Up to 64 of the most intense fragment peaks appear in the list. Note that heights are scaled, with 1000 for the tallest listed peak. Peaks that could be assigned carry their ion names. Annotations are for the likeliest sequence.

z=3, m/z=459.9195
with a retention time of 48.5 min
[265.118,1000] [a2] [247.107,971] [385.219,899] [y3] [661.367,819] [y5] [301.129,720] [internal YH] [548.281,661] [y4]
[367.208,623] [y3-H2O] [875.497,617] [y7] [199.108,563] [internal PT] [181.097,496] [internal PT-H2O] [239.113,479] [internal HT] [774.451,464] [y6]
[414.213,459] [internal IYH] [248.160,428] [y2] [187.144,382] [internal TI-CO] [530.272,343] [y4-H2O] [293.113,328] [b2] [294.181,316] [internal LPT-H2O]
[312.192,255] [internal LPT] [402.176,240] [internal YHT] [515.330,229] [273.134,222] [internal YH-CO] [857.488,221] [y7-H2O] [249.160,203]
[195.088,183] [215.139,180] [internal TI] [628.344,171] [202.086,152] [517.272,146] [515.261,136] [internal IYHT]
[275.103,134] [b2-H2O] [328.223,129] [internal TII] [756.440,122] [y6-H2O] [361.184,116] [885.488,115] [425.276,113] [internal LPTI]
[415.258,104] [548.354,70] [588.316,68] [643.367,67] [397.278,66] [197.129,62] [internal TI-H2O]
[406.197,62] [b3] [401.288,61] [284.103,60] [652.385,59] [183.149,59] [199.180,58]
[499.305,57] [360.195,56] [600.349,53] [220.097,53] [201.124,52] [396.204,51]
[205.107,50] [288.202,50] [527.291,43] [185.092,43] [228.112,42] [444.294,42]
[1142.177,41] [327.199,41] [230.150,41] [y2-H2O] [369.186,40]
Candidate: EYLPTIIYHTK, secure, 99%
Calculated mass: 1376.7340 Da; Bonds covered: 8 of 10; Protein: Uncharacterized protein (LMXM_36_5130, E9ATU7); Protein positions: 79-89; Taxon: Leishmania mexicana

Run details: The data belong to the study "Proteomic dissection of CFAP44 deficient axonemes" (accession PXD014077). The sample material stems from Leishmania mexicana MHOM/GT/2001/U1103. Sample details: strain: MHOM/GT/2001/U1103 Cas9 T7; material: flagellar skeletons (axonemes) of promastigotes; genotype: parental (Cas9 T7); extract: detergent- and salt-insoluble flagellar skeleton fraction. The protein sample was treated with trypsin for digestion. Which instrument and fragmentation? Q Exactive and HCD.